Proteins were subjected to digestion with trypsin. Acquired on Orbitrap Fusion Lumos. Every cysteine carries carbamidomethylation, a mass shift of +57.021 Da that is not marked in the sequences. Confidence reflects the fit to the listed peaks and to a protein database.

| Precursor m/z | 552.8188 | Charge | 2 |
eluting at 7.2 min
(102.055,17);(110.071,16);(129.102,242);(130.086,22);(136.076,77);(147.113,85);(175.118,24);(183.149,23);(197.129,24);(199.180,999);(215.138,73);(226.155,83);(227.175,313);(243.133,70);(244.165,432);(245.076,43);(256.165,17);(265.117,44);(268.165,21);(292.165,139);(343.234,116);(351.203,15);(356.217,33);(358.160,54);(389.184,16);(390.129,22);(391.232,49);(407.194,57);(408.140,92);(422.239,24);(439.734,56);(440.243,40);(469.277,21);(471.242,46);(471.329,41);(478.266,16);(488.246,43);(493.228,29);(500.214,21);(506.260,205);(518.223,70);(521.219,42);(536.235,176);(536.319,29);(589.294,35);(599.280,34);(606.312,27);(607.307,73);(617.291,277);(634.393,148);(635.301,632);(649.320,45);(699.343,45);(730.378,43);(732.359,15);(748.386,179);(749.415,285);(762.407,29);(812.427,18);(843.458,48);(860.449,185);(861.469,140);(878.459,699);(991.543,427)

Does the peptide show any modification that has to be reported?
None to report.

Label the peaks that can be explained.
147.11: y1 | 244.17: y2 | 343.23: y3 | 471.33: y4 | 634.39: y5 | 749.42: y6 | 878.46: y7 | 439.73: y7++ | 991.54: y8 | 227.18: b2 | 356.22: b3 | 471.24: b4 | 762.41: b6 | 861.47: b7 | 129.10: y1-H2O | 130.09: y1-NH3 | 226.16: y2-H2O | 860.45: y7-H2O | 843.46: b7-H2O | 199.18: a2 | 197.13: internal VP | 215.14: internal LE-CO | 243.13: internal LE | 245.08: internal ED | 292.17: internal YK | 358.16: internal LED | 390.13: internal EDY-H2O | 391.23: internal YKV | 407.19: internal DYK | 408.14: internal EDY | 506.26: internal DYKV | 521.22: internal LEDY | 536.24: internal EDYK | 102.06: imm(E) | 136.08: imm(Y)

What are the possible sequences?
LLEDYKVPK
Chance of being right: 0.99

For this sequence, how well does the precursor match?
The calculated m/z comes out at 552.8186, for an error of +0.3 ppm.

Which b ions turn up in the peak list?
b2, b3, b4, b6 and b7.

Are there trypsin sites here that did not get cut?
1: after K6.